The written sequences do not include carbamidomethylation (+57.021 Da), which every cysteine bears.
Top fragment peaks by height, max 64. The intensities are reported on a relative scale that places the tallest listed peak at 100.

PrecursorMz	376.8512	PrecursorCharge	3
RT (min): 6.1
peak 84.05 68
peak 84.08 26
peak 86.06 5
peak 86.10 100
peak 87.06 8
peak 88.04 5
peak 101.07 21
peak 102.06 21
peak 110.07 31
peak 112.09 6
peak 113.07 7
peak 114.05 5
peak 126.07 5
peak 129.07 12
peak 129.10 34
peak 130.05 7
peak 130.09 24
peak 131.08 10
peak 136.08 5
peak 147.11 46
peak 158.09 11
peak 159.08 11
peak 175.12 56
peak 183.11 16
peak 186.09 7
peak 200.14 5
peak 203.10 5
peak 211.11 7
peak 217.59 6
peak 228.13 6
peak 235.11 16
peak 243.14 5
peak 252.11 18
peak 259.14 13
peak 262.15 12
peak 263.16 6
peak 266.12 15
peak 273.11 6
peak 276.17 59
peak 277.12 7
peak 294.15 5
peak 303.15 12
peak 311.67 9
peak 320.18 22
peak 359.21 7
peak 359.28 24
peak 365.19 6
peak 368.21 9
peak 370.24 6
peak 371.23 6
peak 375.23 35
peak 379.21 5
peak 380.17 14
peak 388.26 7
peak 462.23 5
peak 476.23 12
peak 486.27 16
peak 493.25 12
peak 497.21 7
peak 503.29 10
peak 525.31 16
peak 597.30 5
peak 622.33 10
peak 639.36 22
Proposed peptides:
* GTH(ox)GQEQVTR | medium
Measured neutral mass: 1127.532 Da
Peak assignments: [(84.05, "E-H2O immonium"), (276.17, "y2"), (175.12, "y1"), (375.23, "y3"), (110.07, "H immonium"), (102.06, "E immonium"), (101.07, "Q immonium"), (486.27, "y4-NH3"), (259.14, "y2-NH3"), (158.09, "y1-NH3"), (159.08, "b2"), (131.08, "a2"), (503.29, "y4"), (497.21, "b5"), (112.09, "R-NH3 immonium"), (243.14, "y4-H2O²⁺")]

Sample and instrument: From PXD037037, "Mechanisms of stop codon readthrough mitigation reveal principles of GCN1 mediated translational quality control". The study's record names Caenorhabditis elegans and Homo sapiens. Cleaved with trypsin. Fragmentation was carried out by HCD, with Q Exactive HF as the instrument.